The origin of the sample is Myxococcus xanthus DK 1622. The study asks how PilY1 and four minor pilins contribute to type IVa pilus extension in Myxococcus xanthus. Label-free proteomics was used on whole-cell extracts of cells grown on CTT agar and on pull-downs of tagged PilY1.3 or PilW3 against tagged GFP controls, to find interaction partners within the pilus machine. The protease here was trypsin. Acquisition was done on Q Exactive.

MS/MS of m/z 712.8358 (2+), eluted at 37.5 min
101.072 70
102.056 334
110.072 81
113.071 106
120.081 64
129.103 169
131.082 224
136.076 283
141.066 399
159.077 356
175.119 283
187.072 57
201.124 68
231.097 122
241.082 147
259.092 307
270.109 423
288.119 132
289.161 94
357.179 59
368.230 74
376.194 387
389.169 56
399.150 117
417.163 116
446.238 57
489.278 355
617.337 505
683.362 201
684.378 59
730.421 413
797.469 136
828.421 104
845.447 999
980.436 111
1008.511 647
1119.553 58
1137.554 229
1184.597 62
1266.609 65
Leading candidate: GTEEYN[Deamidated]LQLSNR
Estimated probability: 0.99
Could also be: none close
Elemental formula: C59H93N17O24
Monoisotopic mass: 1423.6579 Da
Precursor mass error: -0.6 ppm
Explained intensity: 85%
Source protein: OmpA family protein (MXAN_5152, Q1D218)
Species: Myxococcus xanthus
Observed mass: 1423.657 Da
Order not shown by the fragments: G1-T2
Fragment ions: y7 at 845.447, y8 at 1008.511, y5 at 617.337, b3-H2O at 270.109, y6 at 730.421, b2-H2O at 141.066, y3 at 376.194, b2 at 159.077, y4 at 489.278, imm E at 102.056, int. EE at 259.092, y1 at 175.119, imm Y at 136.076, y9 at 1137.554, a2 at 131.082, int. EE-H2O at 241.082, b3 at 288.119, int. TE at 231.097, b4-H2O at 399.150, b4 at 417.163, y7-NH3 at 828.421, y2 at 289.161, imm Q at 101.072, int. LS at 201.124, int. N[Deamidated]LQ at 357.179, y9-H2O at 1119.553, a4 at 389.169